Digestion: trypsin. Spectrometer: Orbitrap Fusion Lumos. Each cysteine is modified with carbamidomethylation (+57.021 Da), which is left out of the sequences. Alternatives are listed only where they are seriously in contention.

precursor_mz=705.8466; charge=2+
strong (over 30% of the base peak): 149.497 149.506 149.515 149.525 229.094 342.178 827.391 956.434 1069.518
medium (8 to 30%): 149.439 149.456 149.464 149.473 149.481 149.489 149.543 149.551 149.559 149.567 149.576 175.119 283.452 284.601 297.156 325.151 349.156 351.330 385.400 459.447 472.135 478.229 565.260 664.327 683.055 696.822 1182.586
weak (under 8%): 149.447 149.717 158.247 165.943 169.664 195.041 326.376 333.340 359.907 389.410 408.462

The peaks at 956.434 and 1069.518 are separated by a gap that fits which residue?
With a residue mass of 113.084, leucine or isoleucine (L/I) matches the gap of 113.084.

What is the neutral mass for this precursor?
(m/z − 1.00728) × 2 = 1409.679 Da.

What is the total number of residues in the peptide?
12 amino acid residues.

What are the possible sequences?
NNLIEYVSSTDR
Match confidence: 0.99

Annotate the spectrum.
y1+ 175.119
b2+ 229.094
b3-NH3+ 325.151
b3+ 342.178
y4+ 478.229
y5+ 565.260
y6+ 664.327
y7+ 827.391
y8+ 956.434
y9+ 1069.518

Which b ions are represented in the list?
b2 and b3.

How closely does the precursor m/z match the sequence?
Compared with the calculated m/z (705.8466), the error amounts to 0.0 ppm.

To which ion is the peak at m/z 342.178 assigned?
That peak, m/z 342.178, is b3+: the first 3 residues (NNL), charge 1+.

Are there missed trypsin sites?
It has none.